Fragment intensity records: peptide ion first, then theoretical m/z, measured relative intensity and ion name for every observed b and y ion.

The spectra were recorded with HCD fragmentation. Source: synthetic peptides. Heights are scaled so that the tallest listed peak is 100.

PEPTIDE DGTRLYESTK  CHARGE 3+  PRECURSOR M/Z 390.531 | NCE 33
#1 706.352 (Intensität 3) [b6+]
#2 627.298 (Intensität 9) [y5+]
#3 543.289 (Intensität 8) [b5+]
#4 527.780 (Intensität 24) [y9++]
#5 499.269 (Intensität 14) [y8++]
#6 464.235 (Intensität 25) [y4+]
#7 448.745 (Intensität 12) [y7++]
#8 335.193 (Intensität 38) [y3+]
#9 248.160 (Intensität 17) [y2+]
#10 173.056 (Intensität 4) [b2+]
#11 168.100 (Intensität 2) [y3++]
#12 147.113 (Intensität 100) [y1+]

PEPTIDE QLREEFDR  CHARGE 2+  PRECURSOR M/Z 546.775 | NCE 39
#1 918.432 (Intensität 29) [b7+]
#2 803.405 (Intensität 6) [b6+]
#3 695.299 (Intensität 29) [y5+]
#4 656.336 (Intensität 16) [b5+]
#5 566.257 (Intensität 20) [y4+]
#6 527.294 (Intensität 3) [b4+]
#7 482.746 (Intensität 5) [y7++]
#8 459.719 (Intensität 1) [b7++]
#9 437.214 (Intensität 21) [y3+]
#10 426.204 (Intensität 4) [y6++]
#11 398.251 (Intensität 6) [b3+]
#12 290.146 (Intensität 7) [y2+]
#13 242.150 (Intensität 3) [b2+]
#14 175.119 (Intensität 100) [y1+]

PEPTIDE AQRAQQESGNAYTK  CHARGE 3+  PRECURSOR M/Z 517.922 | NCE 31
#1 869.400 (Intensität 40) [y8+]
#2 812.401 (Intensität 10) [b7+]
#3 740.357 (Intensität 100) [y7+]
#4 676.831 (Intensität 45) [y12++]
#5 653.325 (Intensität 46) [y6+]
#6 598.781 (Intensität 24) [y11++]
#7 596.304 (Intensität 31) [y5+]
#8 555.300 (Intensität 48) [b5+]
#9 482.261 (Intensität 13) [y4+]
#10 427.241 (Intensität 17) [b4+]
#11 411.224 (Intensität 18) [y3+]
#12 406.704 (Intensität 16) [b7++]
#13 356.204 (Intensität 13) [b3+]
#14 342.183 (Intensität 16) [b6++]
#15 278.154 (Intensität 30) [b5++]
#16 248.160 (Intensität 22) [y2+]
#17 200.103 (Intensität 18) [b2+]
#18 147.113 (Intensität 37) [y1+]

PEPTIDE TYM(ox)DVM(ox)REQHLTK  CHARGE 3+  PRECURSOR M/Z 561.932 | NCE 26
#1 791.871 (Intensität 12) [y12++]
#2 769.342 (Intensität 2) [b12++]
#3 755.405 (Intensität 9) [y6+]
#4 718.818 (Intensität 2) [b11++]
#5 710.340 (Intensität 100) [y11++]
#6 662.276 (Intensität 1) [b10++]
#7 636.822 (Intensität 22) [y10++]
#8 579.308 (Intensität 7) [y9++]
#9 529.774 (Intensität 7) [y8++]
#10 527.181 (Intensität 1) [b4+]
#11 361.245 (Intensität 1) [y3+]
#12 265.118 (Intensität 16) [b2+]
#13 248.160 (Intensität 4) [y2+]
#14 147.113 (Intensität 5) [y1+]

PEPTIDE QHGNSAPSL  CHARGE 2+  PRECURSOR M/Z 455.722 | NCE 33
#1 779.343 (Intensität 4) [b8+]
#2 595.258 (Intensität 89) [b6+]
#3 524.221 (Intensität 21) [b5+]
#4 437.189 (Intensität 4) [b4+]
#5 323.146 (Intensität 7) [b3+]
#6 316.187 (Intensität 100) [y3+]
#7 298.133 (Intensität 5) [b6++]
#8 266.125 (Intensität 16) [b2+]
#9 262.614 (Intensität 3) [b5++]
#10 219.134 (Intensität 56) [y2+]
#11 132.102 (Intensität 33) [y1+]
#12 110.071 (Intensität 12) [imm(H)]

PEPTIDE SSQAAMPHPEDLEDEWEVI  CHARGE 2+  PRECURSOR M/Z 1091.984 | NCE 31
#1 1952.797 (Intensität 13) [b17+]
#2 1823.754 (Intensität 22) [b16+]
#3 1809.800 (Intensität 4) [y15+]
#4 1738.763 (Intensität 4) [y14+]
#5 1637.675 (Intensität 100) [b15+]
#6 1607.722 (Intensität 15) [y13+]
#7 1510.670 (Intensität 8) [y12+]
#8 1508.632 (Intensität 59) [b14+]
#9 1393.605 (Intensität 31) [b13+]
#10 1264.563 (Intensität 33) [b12+]
#11 1151.479 (Intensität 18) [b11+]
#12 1036.452 (Intensität 13) [b10+]
#13 1026.436 (Intensität 5) [b18++]
#14 976.902 (Intensität 31) [b17++]
#15 940.922 (Intensität 4) [y16++]
#16 912.381 (Intensität 22) [b16++]
#17 819.341 (Intensität 20) [b15++]
#18 810.356 (Intensität 41) [b8+]
#19 790.362 (Intensität 4) [y6+]
#20 754.820 (Intensität 15) [b14++]
#21 576.245 (Intensität 38) [b6+]
#22 576.243 (Intensität 38) [b11++]
#23 445.204 (Intensität 45) [b5+]
#24 374.167 (Intensität 49) [b4+]
#25 360.213 (Intensität 5) [y3+]
#26 303.130 (Intensität 31) [b3+]
#27 231.170 (Intensität 43) [y2+]
#28 175.071 (Intensität 10) [b2+]
#29 132.102 (Intensität 26) [y1+]

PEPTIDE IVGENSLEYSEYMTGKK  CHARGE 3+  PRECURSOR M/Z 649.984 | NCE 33
#1 1435.677 (Intensität 16) [y12+]
#2 1348.645 (Intensität 32) [y11+]
#3 1235.561 (Intensität 83) [y10+]
#4 1106.519 (Intensität 100) [y9+]
#5 943.455 (Intensität 88) [y8+]
#6 868.396 (Intensität 44) [y15++]
#7 856.423 (Intensität 30) [y7+]
#8 775.364 (Intensität 17) [y13++]
#9 727.381 (Intensität 50) [y6+]
#10 718.342 (Intensität 14) [y12++]
#11 564.317 (Intensität 33) [y5+]
#12 433.277 (Intensität 37) [y4+]
#13 332.229 (Intensität 21) [y3+]
#14 275.208 (Intensität 16) [y2+]
#15 270.181 (Intensität 11) [b3+]
#16 213.160 (Intensität 38) [b2+]
#17 147.113 (Intensität 93) [y1+]

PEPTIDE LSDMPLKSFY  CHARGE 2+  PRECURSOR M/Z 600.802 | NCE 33
#1 1087.513 (Intensität 17) [y9+]
#2 1019.523 (Intensität 6) [b9+]
#3 1000.481 (Intensität 11) [y8+]
#4 885.454 (Intensität 17) [y7+]
#5 872.455 (Intensität 11) [b8+]
#6 785.423 (Intensität 2) [b7+]
#7 754.413 (Intensität 100) [y6+]
#8 657.361 (Intensität 9) [y5+]
#9 544.277 (Intensität 34) [y4+]
#10 447.191 (Intensität 4) [b4+]
#11 443.231 (Intensität 2) [y7++]
#12 416.182 (Intensität 1) [y3+]
#13 377.710 (Intensität 14) [y6++]
#14 329.150 (Intensität 6) [y2+]
#15 316.150 (Intensität 98) [b3+]
#16 201.123 (Intensität 23) [b2+]
#17 182.081 (Intensität 31) [y1+]

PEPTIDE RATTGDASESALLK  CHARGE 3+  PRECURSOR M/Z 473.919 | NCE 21
#1 1047.470 (Intensität 2) [b11+]
#2 933.489 (Intensität 2) [y9+]
#3 889.401 (Intensität 1) [b9+]
#4 818.462 (Intensität 12) [y8+]
#5 760.358 (Intensität 11) [b8+]
#6 747.425 (Intensität 80) [y7+]
#7 673.326 (Intensität 61) [b7+]
#8 660.393 (Intensität 69) [y6+]
#9 602.289 (Intensität 100) [b6+]
#10 580.781 (Intensität 1) [b12++]
#11 531.350 (Intensität 59) [y5+]
#12 495.759 (Intensität 1) [y10++]
#13 488.720 (Intensität 3) [b10++]
#14 487.262 (Intensität 17) [b5+]
#15 467.248 (Intensität 4) [y9++]
#16 445.204 (Intensität 1) [b9++]
#17 444.318 (Intensität 8) [y4+]
#18 430.241 (Intensität 10) [b4+]
#19 409.735 (Intensität 11) [y8++]
#20 380.683 (Intensität 15) [b8++]
#21 374.216 (Intensität 30) [y7++]
#22 373.281 (Intensität 5) [y3+]
#23 337.167 (Intensität 23) [b7++]
#24 330.700 (Intensität 3) [y6++]
#25 329.193 (Intensität 6) [b3+]
#26 301.648 (Intensität 10) [b6++]
#27 260.197 (Intensität 10) [y2+]
#28 228.146 (Intensität 5) [b2+]
#29 147.113 (Intensität 9) [y1+]

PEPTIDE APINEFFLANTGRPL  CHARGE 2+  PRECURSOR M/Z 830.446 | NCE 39
#1 1491.795 (Intensität 20) [y13+]
#2 1431.738 (Intensität 13) [b13+]
#3 1378.711 (Intensität 60) [y12+]
#4 1264.668 (Intensität 29) [y11+]
#5 1135.626 (Intensität 59) [y10+]
#6 988.557 (Intensität 65) [y9+]
#7 841.489 (Intensität 54) [y8+]
#8 819.404 (Intensität 2) [b7+]
#9 728.405 (Intensität 63) [y7+]
#10 672.335 (Intensität 3) [b6+]
#11 657.368 (Intensität 27) [y6+]
#12 568.317 (Intensität 1) [y10++]
#13 543.325 (Intensität 17) [y5+]
#14 525.267 (Intensität 12) [b5+]
#15 442.277 (Intensität 16) [y4+]
#16 396.224 (Intensität 20) [b4+]
#17 385.256 (Intensität 5) [y3+]
#18 282.181 (Intensität 12) [b3+]
#19 229.155 (Intensität 99) [y2+]
#20 169.097 (Intensität 100) [b2+]
#21 132.102 (Intensität 1) [y1+]

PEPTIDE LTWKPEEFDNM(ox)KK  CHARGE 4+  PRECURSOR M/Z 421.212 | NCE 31
#1 1153.519 (Intensität 13) [y9+]
#2 1056.467 (Intensität 8) [y8+]
#3 927.424 (Intensität 14) [y7+]
#4 798.381 (Intensität 18) [y6+]
#5 651.313 (Intensität 21) [y5+]
#6 641.311 (Intensität 46) [y10++]
#7 577.263 (Intensität 100) [y9++]
#8 536.286 (Intensität 21) [y4+]
#9 529.313 (Intensität 3) [b4+]
#10 528.737 (Intensität 5) [y8++]
#11 523.585 (Intensität 11) [y12+++]
#12 489.903 (Intensität 7) [y11+++]
#13 464.216 (Intensität 5) [y7++]
#14 422.243 (Intensität 47) [y3+]
#15 401.218 (Intensität 2) [b3+]
#16 399.694 (Intensität 9) [y6++]
#17 385.178 (Intensität 2) [y9+++]
#18 326.160 (Intensität 3) [y5++]
#19 275.208 (Intensität 9) [y2+]
#20 268.647 (Intensität 8) [y4++]
#21 215.139 (Intensität 19) [b2+]
#22 147.113 (Intensität 35) [y1+]

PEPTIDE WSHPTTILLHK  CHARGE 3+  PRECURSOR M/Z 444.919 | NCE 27
#1 922.572 (Intensität 52) [y8+]
#2 823.410 (Intensität 9) [b7+]
#3 724.472 (Intensität 20) [y6+]
#4 710.326 (Intensität 18) [b6+]
#5 623.424 (Intensität 18) [y5+]
#6 573.835 (Intensität 35) [y10++]
#7 530.319 (Intensität 49) [y9++]
#8 525.293 (Intensität 6) [b9++]
#9 510.340 (Intensität 100) [y4+]
#10 461.790 (Intensität 38) [y8++]
#11 411.178 (Intensität 9) [b3+]
#12 397.256 (Intensität 58) [y3+]
#13 312.216 (Intensität 6) [y5++]
#14 284.172 (Intensität 44) [y2+]
#15 255.674 (Intensität 18) [y4++]
#16 147.113 (Intensität 64) [y1+]

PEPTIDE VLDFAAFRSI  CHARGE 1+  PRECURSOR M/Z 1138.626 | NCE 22
#1 1007.531 (Intensität 4) [b9+]
#2 926.473 (Intensität 4) [y8+]
#3 920.499 (Intensität 12) [b8+]
#4 811.446 (Intensität 100) [y7+]
#5 764.398 (Intensität 2) [b7+]
#6 617.329 (Intensität 3) [b6+]

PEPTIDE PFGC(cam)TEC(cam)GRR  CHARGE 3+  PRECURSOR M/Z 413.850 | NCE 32
#1 995.415 (Intensität 1) [y8+]
#2 938.393 (Intensität 1) [y7+]
#3 778.362 (Intensität 1) [y6+]
#4 677.315 (Intensität 1) [y5+]
#5 571.745 (Intensität 100) [y9++]
#6 563.228 (Intensität 7) [b5+]
#7 548.272 (Intensität 3) [y4+]
#8 498.211 (Intensität 76) [y8++]
#9 469.700 (Intensität 7) [y7++]
#10 462.181 (Intensität 1) [b4+]
#11 389.685 (Intensität 4) [y6++]
#12 388.242 (Intensität 1) [y3+]
#13 339.161 (Intensität 1) [y5++]
#14 331.220 (Intensität 1) [y2+]
#15 302.150 (Intensität 1) [b3+]
#16 274.640 (Intensität 9) [y4++]
#17 245.128 (Intensität 3) [b2+]
#18 194.624 (Intensität 1) [y3++]
#19 175.119 (Intensität 12) [y1+]